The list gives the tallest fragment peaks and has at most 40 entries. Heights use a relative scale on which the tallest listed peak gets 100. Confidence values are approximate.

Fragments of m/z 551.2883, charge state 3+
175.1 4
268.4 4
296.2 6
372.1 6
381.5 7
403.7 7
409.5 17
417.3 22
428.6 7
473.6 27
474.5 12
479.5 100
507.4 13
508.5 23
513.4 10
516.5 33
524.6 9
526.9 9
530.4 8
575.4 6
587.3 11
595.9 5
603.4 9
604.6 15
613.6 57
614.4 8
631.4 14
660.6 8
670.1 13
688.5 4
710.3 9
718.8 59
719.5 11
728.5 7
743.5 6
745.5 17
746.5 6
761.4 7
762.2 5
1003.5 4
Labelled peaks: 175.1 = y1 +R | 417.3 = y3 +NK | 530.4 = y4 +I | 631.4 = y5 +T | 745.5 = y6 +N | 516.5 = y9 2+ +GTQ | 613.6 = y10 2+ +H(cam) | 409.5 = y10 3+ | 670.1 = y11 2+ +L | 718.8 = y12 2+ +P | 479.5 = y12 3+ | 508.5 = y13 3+ +S | 513.4 = y4-NH3 | 728.5 = y6-NH3 | 507.4 = y9-H2O 2+ | 604.6 = y10-H2O 2+ | 296.2 = b3-H2O | 603.4 = b5-H2O | 761.4 = b7-H2O | 1003.5 = b9-H2O | 746.5 = y6 iso1
Proposed sequence: ESPLH(cam)GTQNTINKR
Chance of being right: 75%
Observed mass: 1650.843 Da

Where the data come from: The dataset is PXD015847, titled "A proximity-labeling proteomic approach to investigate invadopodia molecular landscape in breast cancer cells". Source species: Homo sapiens. Sample conditions: strain: MDA-MB-231; material: cells; extract: avidin pulldown of biotinylated proteins. The peptides come from proteins digested with trypsin. Data were collected on LTQ Orbitrap Velos. Fragment m/z values are accurate only to about 0.5.